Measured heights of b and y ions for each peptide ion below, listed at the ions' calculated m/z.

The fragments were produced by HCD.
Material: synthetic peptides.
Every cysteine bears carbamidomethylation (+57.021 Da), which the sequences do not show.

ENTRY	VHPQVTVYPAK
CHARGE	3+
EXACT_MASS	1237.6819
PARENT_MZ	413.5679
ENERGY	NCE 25
147.113 <1346> "y1"
158.105 <307> "y3++"
218.150 <741> "y2"
231.627 <508> "b4++"
237.135 <3577> "b2"
239.637 <1208> "y4++"
281.161 <330> "b5++"
289.171 <223> "y5++"
315.203 <10000> "y3"
331.685 <2418> "b6++"
334.187 <121> "b3"
339.695 <480> "y6++"
381.219 <212> "b7++"
462.246 <6104> "b4"
478.266 <8745> "y4"
501.785 <573> "y9++"
561.314 <4412> "b5"
577.334 <5532> "y5"
662.362 <1874> "b6"
678.382 <4734> "y6"
761.430 <1312> "b7"
777.451 <344> "y7"

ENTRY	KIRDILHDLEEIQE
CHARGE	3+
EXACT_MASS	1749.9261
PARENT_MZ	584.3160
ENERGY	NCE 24
148.060 <3733> "y1"
276.119 <1447> "y2"
389.203 <130> "y3"
438.774 <102> "b7++"
496.288 <139> "b8++"
552.830 <233> "b9++"
617.351 <624> "b10++"
681.872 <9102> "b11++"
738.414 <10000> "b12++"
802.444 <6001> "b13++"
876.541 <77> "b7"
991.568 <73> "b8"

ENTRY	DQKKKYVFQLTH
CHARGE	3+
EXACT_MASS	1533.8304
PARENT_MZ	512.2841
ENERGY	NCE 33
129.066 <234> "y2++"
156.077 <10000> "y1"
244.093 <374> "b2"
257.124 <885> "y2"
323.171 <238> "y5++"
370.208 <584> "y3"
396.224 <325> "b6++"
445.758 <486> "b7++"
498.267 <300> "y4"
582.332 <296> "y9++"
583.322 <332> "b9++"
645.336 <873> "y5"
690.388 <316> "b11++"
744.404 <190> "y6"

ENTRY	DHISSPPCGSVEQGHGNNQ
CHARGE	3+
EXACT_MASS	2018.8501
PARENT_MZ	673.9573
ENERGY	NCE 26
147.076 <6123> "y1"
253.093 <6777> "b2"
261.119 <1738> "y2"
319.151 <5044> "b6++"
366.177 <5273> "b3"
367.677 <3640> "b7++"
377.665 <326> "y7++"
432.184 <335> "y4"
442.186 <1237> "y8++"
447.692 <2634> "b8++"
453.209 <2356> "b4"
476.203 <3857> "b9++"
491.720 <1188> "y9++"
519.719 <7202> "b10++"
535.237 <524> "y10++"
540.241 <8999> "b5"
563.747 <661> "y11++"
569.243 <2727> "y5"
569.253 <2727> "b11++"
626.264 <5264> "y6"
633.775 <1382> "b12++"
637.294 <4114> "b6"
692.289 <1161> "y13++"
697.804 <649> "b13++"
734.347 <1201> "b7"
740.815 <2874> "y14++"
754.323 <2700> "y7"
794.844 <646> "b15++"
880.376 <2184> "b17++"
883.365 <10000> "y8"
894.377 <2896> "b8"
937.398 <5166> "b18++"
951.399 <2092> "b9"
982.434 <3135> "y9"
1038.431 <3757> "b10"
1069.466 <995> "y10"
1126.487 <2323> "y11"
1137.499 <1220> "b11"
1286.518 <334> "y12"